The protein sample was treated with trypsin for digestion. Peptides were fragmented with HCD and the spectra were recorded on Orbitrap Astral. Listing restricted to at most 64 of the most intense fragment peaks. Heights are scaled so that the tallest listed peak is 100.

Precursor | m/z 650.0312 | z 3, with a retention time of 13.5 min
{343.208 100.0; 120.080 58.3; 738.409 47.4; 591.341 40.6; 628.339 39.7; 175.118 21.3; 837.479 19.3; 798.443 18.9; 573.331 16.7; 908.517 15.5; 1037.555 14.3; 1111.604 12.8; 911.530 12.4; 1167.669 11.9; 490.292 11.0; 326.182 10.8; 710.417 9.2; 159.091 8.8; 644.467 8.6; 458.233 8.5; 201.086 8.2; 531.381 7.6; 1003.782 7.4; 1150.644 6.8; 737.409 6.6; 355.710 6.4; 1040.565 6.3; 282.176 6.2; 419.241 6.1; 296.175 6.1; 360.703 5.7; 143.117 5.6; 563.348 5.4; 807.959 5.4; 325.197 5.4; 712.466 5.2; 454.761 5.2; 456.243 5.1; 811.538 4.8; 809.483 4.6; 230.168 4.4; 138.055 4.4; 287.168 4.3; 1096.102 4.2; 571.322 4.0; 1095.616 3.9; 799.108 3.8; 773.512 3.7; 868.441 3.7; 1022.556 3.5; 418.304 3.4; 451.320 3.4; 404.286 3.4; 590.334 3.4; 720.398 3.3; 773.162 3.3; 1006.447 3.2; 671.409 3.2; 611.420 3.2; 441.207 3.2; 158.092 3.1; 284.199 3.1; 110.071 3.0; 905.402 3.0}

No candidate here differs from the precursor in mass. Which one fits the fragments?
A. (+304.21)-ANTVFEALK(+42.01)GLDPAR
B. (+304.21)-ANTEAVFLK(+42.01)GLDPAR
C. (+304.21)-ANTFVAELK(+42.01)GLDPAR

Which one? C, (+304.21)-ANTFVAELK(+42.01)GLDPAR. b and y ions matched in the spectrum: 13 for A, 12 for B and 16 for C.

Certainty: 0.90
Fragment matches:
immonium F 120.080
immonium K(ac) 143.117
y1-NH3+ 158.092
y1+ 175.118
internal AE 201.086
y3-H2O+ 325.197
y3-NH3+ 326.182
y3+ 343.208
y4-NH3+ 441.207
internal K(+42.01)GLD 456.243
y4+ 458.233
b2+ 490.292
a3+ 563.348
y5+ 571.322
b3-H2O+ 573.331
b3+ 591.341
y6+ 628.339
a4+ 710.417
b4-H2O+ 720.398
b11-NH3++ 737.409
b4+ 738.409
y7+ 798.443
a5+ 809.483
b5+ 837.479
b6+ 908.517
y8+ 911.530
y9-H2O+ 1022.556
b7+ 1037.555
y9+ 1040.565
y10+ 1111.604
b8+ 1150.644